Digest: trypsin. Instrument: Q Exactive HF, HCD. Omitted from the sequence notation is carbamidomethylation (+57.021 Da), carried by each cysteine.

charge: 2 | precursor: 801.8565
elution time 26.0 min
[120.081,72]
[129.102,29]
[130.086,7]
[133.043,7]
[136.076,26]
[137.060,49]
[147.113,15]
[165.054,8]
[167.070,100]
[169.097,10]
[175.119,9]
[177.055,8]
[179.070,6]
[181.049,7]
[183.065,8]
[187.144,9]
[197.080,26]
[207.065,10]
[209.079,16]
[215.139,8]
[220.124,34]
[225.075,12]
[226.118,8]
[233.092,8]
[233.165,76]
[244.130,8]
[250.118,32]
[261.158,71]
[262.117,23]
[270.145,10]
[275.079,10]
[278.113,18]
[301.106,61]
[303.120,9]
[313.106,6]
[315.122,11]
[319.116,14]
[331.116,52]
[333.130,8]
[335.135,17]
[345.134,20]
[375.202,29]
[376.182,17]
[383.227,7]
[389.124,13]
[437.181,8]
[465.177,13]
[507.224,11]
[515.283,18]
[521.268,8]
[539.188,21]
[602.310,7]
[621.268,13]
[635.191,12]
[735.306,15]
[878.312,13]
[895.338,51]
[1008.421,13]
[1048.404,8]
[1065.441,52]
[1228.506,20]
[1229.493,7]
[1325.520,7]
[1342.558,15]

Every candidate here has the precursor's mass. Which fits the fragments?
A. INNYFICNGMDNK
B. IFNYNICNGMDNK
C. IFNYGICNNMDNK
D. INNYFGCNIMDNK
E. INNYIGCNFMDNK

Final answer: C, IFNYGICNNMDNK. b and y ions with a match: 5 for A, 8 for B, 12 for C, 5 for D and 5 for E.

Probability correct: 0.99
Explained peaks: 120.081 = F immonium, 129.102 = y1-H2O+, 130.086 = y1-NH3+, 133.043 = C(cam) immonium, 136.076 = Y immonium, 147.113 = y1+, 233.165 = a2+, 244.130 = y2-NH3+, 250.118 = int NY-CO, 261.158 = b2+, 262.117 = int FN, 275.079 = int CN, 278.113 = int NY, 335.135 = int NYG, 375.202 = b3+, 376.182 = y3+, 389.124 = int CNN, 507.224 = y4+, 621.268 = y5+, 735.306 = y6+, 878.312 = y7-NH3+, 895.338 = y7+, 1008.421 = y8+, 1065.441 = y9+, 1228.506 = y10+, 1325.520 = b11-NH3+, 1342.558 = b11+